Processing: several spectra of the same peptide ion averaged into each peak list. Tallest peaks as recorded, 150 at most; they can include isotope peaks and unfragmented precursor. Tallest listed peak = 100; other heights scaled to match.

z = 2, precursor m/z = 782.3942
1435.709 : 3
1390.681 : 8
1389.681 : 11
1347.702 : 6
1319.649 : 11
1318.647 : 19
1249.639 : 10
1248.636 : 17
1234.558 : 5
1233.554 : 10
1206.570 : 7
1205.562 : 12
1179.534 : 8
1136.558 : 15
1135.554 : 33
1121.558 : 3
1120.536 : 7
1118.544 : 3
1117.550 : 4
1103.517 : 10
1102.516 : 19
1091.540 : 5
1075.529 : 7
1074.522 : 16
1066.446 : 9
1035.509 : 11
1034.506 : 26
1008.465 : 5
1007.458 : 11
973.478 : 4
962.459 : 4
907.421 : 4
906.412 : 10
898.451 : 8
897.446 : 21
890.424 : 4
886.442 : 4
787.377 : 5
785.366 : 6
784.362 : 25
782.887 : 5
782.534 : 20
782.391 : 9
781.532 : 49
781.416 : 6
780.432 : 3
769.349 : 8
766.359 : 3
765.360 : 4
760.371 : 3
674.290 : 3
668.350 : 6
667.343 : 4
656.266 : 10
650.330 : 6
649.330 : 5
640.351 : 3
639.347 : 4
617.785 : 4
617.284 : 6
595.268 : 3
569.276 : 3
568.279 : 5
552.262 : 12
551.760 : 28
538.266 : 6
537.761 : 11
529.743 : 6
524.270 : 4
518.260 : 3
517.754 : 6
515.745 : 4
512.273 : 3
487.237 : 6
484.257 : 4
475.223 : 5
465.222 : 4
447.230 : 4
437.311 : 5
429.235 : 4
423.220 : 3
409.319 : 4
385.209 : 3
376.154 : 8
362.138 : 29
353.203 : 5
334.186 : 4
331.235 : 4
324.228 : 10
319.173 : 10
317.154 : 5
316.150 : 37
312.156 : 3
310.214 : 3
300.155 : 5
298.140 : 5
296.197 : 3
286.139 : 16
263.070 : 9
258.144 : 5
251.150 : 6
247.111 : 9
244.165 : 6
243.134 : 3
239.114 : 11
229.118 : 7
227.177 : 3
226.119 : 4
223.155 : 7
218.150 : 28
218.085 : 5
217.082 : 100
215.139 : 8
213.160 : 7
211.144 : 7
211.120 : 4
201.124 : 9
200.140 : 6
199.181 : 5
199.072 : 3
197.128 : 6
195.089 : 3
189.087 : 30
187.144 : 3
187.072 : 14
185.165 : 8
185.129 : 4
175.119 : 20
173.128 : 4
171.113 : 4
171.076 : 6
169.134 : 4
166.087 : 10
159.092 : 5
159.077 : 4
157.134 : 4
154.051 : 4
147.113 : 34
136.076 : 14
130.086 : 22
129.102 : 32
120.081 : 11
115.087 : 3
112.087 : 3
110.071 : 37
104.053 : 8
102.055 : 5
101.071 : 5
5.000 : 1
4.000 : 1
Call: SEVLTHIGNEMLAK and a sodium ion in place of a proton (+21.982 Da), position not fixed by the fragments
Probability correct: 99%
Protein: PTS system galactitol-specific EIIA component (gatA, P69828)
Location: 16-29
Protein's organism: Escherichia coli
Assigned peaks: 147.113 (y1), 218.150 (y2), 331.235 (y3), 784.362 (y7), 897.446 (y8), 1034.506 (y9), 517.754 (y9^2), 1135.554 (y10), 568.279 (y10^2), 1248.636 (y11), 1347.702 (y12), 217.082 (b2), 316.150 (b3), 429.235 (b4), 667.343 (b6), 780.432 (b7), 1102.516 (b10), 551.760 (b10^2), 1233.554 (b11), 617.284 (b11^2), 129.102 (y1-H2O), 130.086 (y1-NH3), 200.140 (y2-H2O), 201.124 (y2-NH3), 1117.550 (y10-H2O), 199.072 (b2-H2O), 298.140 (b3-H2O), 512.273 (b5-H2O), 649.330 (b6-H2O), 189.087 (a2), 639.347 (a6), 1074.522 (a10), 1205.562 (a11), 782.391 (prec^2), 157.134 (internal LA-CO), 171.113 (internal IG), 185.129 (internal LA), 185.165 (internal VL-CO), 187.144 (internal LT-CO), 197.128 (internal LT-H2O), 211.120 (internal TH-CO), 213.160 (internal VL), 215.139 (internal LT), 223.155 (internal HI-CO), 229.118 (internal EV), 239.114 (internal TH), 251.150 (internal HI), 102.055 (imm. E), 104.053 (imm. M), 110.071 (imm. H), 218.085 (b2 M+1), 317.154 (b3 M+1), 518.260 (y9^2 M+1), 552.262 (b10^2 M+1), 617.785 (b11^2 M+1), 640.351 (a6 M+1), 782.887 (prec^2 M+1), 785.366 (y7 M+1), 898.451 (y8 M+1), 1035.509 (y9 M+1), 1075.529 (a10 M+1), 1103.517 (b10 M+1), 1118.544 (y10-H2O M+1), 1136.558 (y10 M+1), 1206.570 (a11 M+1), 1234.558 (b11 M+1), 1249.639 (y11 M+1)

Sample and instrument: Organism(s): Escherichia coli. The experiment used HCD for fragmentation.